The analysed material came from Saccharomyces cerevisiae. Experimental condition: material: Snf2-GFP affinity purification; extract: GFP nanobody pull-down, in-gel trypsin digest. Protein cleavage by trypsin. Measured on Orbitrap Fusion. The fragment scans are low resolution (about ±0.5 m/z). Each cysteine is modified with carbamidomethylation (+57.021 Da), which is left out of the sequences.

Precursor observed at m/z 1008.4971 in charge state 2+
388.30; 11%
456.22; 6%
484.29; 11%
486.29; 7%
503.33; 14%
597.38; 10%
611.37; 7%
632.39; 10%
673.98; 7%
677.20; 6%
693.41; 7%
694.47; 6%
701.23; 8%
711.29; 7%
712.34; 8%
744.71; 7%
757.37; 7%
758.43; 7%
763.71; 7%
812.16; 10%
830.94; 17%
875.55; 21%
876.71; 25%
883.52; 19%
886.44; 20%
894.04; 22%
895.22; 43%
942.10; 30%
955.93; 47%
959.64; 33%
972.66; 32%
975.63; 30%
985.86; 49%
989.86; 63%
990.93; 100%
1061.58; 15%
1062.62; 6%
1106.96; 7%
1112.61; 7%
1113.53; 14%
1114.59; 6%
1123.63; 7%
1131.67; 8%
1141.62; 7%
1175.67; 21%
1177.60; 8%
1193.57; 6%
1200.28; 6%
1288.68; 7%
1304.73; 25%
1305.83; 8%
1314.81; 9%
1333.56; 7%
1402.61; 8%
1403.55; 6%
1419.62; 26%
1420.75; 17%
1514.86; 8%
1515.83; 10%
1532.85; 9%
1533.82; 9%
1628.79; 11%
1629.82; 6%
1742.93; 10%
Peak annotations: y3 = 388.30; a4 = 456.22; b4 = 484.29; y4-NH3 = 486.29; y4 = 503.33; b5 = 597.38; y5 = 632.39; b6 = 712.34; b12^2+ = 757.37; y13^2+ = 830.94; y7 = 875.55; y14-H2O^2+ = 886.44; y14^2+ = 895.22; y8 = 1061.58; y8 13C = 1062.62; b9-H2O = 1123.63; b9 = 1141.62; y9 = 1175.67; y10 = 1304.73; y10 13C = 1305.83; y11-NH3 = 1402.61; y11-NH3 13C = 1403.55; y11 = 1419.62; y11 13C = 1420.75; y12-H2O = 1514.86; y12-NH3 = 1515.83; y12 = 1532.85; y12 13C = 1533.82; b13 = 1628.79; b13 13C = 1629.82
Proposed sequence: ILEQIDENWS(+27.99)KEDLQK
Posterior probability: 0.85
Modifications: formylation on S10
Molecular formula: C88H138N22O32
Theoretical neutral mass: 2014.9848 Da
Mass error: -2.5 ppm
Backbone bonds with an ion: 11 of 15
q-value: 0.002
From protein: SWI/SNF complex subunit SWI3 (SWI3, P32591)
Taxon: Saccharomyces cerevisiae
Observed mass: 2014.980 Da